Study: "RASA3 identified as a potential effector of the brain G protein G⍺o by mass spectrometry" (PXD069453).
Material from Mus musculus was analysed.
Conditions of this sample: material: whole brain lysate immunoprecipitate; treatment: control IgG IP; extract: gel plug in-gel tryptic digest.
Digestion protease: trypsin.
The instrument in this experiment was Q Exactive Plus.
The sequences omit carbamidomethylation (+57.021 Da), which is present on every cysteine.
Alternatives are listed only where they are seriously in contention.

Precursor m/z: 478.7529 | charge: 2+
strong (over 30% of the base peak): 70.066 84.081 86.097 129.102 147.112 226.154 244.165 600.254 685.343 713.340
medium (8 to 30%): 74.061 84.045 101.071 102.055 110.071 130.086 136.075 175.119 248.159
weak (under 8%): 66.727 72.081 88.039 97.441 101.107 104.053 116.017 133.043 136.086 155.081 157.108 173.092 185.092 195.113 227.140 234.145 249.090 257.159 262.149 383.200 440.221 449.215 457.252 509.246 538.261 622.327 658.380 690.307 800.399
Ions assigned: 147.112 y1 +K | 244.165 y2 +P | 800.399 y7 | 383.200 b3 +RPE | 440.221 b4 +G | 600.254 b5 +C | 713.340 b6 +L | 129.102 y1-H2O | 130.086 y1-NH3 | 226.154 y2-H2O | 227.140 y2-NH3 | 685.343 y6-H2O | 70.066 P immonium | 84.045 E-H2O immonium | 84.081 K-NH3 immonium | 86.097 L/I immonium | 101.107 K immonium | 102.055 E immonium | 133.043 C(cam) immonium
Sequences that fit:
1. RPEGCLPK 99%
Precursor error: +0.3 ppm
Bond coverage: 6 of 7
Taxon: Mus musculus
Neutral mass: 955.491 Da
Order taken from the database: P2-E3